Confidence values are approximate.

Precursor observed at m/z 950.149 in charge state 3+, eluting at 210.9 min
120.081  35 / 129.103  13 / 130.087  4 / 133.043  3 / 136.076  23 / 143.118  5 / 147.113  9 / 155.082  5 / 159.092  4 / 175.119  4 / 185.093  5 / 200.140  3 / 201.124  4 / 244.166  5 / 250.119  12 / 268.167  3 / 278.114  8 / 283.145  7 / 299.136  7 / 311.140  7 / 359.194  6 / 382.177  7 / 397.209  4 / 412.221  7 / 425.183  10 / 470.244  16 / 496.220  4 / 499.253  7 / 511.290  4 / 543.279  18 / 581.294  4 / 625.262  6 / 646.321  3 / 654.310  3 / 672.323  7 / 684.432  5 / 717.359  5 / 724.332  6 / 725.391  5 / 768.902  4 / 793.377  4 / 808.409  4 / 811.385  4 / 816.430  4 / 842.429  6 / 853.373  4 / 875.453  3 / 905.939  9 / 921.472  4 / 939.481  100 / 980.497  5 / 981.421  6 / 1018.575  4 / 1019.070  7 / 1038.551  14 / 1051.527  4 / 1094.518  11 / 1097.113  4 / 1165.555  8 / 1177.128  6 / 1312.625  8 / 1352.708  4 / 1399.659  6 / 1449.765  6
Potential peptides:
- NYFAEVEQIAFSPSNLVPGIEPSPDK, probability 0.99
Theoretical neutral mass: 2847.3967 Da; Bond coverage: 18 of 25
Peak annotations:
  939.48 y9
  120.08 F immonium
  136.08 Y immonium
  543.28 y5
  470.24 y9(2+)
  1038.55 y10
  129.10 y1-18
  250.12 a2
  1094.52 b9
  425.18 b3
  147.11 y1
  278.11 b2
  1312.63 b11
  1165.56 b10
  283.15 int YF-28
  412.22 int PSNL
  382.18 int YFA
  311.14 int YF
  299.14 int PSN
  672.32 y6
  842.43 y8
  359.19 y3
  1449.77 y14
  724.33 b6
  625.26 b5
  1399.66 b12
  725.39 y14(2+)
  155.08 int PG
  185.09 int SP
  397.21 int PGIE
  511.29 int PSNLV
  130.09 y1-17
  768.90 y15(2+)
  496.22 b4
  581.29 int PGIEPS
  921.47 y9-18
  853.37 b7
  1352.71 y13
  268.17 int PGI
  654.31 y6-18

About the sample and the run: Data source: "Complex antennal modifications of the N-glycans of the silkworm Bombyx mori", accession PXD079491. Sample species: Bombyx mori. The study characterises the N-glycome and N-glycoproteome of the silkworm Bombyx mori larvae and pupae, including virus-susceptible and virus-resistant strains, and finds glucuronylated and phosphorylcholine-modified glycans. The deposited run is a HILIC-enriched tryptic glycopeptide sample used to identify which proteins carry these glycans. enzyme=trypsin. Mass spectrometer Q Exactive HF, fragmentation HCD.